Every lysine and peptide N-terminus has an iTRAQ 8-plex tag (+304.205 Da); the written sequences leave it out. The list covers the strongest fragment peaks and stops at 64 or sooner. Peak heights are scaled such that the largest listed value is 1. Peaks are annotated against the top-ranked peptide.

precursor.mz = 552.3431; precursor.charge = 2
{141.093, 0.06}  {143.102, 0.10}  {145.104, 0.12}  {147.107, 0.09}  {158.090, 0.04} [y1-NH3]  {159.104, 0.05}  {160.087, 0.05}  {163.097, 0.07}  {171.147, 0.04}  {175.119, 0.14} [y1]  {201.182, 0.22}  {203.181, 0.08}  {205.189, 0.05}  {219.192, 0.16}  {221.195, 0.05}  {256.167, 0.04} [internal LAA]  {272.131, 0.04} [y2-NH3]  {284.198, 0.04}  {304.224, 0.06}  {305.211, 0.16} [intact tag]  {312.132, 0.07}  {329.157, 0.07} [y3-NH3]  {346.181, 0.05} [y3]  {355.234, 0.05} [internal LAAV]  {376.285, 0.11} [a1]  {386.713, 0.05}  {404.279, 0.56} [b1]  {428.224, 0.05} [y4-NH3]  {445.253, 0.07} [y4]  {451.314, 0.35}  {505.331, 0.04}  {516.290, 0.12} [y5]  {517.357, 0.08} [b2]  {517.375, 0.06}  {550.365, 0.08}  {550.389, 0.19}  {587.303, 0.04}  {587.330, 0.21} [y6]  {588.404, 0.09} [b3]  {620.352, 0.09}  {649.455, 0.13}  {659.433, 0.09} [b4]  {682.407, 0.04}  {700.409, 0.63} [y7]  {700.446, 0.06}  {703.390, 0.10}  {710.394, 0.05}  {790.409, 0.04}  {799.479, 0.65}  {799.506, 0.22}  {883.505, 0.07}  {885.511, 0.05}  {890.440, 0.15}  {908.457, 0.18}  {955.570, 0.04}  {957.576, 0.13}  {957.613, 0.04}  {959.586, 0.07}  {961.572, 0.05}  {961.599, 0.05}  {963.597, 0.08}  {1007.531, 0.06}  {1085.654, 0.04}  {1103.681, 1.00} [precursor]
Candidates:
#1 VLAAVGNR [99%]
Mods: only the fixed ones; Chemical formula: C41[13C]7H86N15[15N]O13; Precursor error: -4.4 ppm; Cleavages seen: 6 of 7; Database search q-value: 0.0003; Source protein: Small ribosomal subunit protein uS5 (rps5, A0A097QTG6); Location: 84-91; Measured neutral mass: 1102.672 Da

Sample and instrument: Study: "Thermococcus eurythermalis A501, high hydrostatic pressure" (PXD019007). Derived from Thermococcus eurythermalis. Quantitative proteomics of the hyperthermophilic, piezophilic archaeon Thermococcus eurythermalis A501 under extreme stresses, here high hydrostatic pressure. Cells grown at 40 MPa (at 85°C and 95°C) were compared with the optimal condition (85°C, pH 7, 2.3% NaCl, 10 MPa), using quadruplicate cultures and 8-plex iTRAQ labelling. Conditions of this sample: strain: A501; material: cells; medium: Thermococcales rich medium; genome: CP008887-CP008888. For digestion, trypsin was used. The instrument in this experiment was TripleTOF 5600.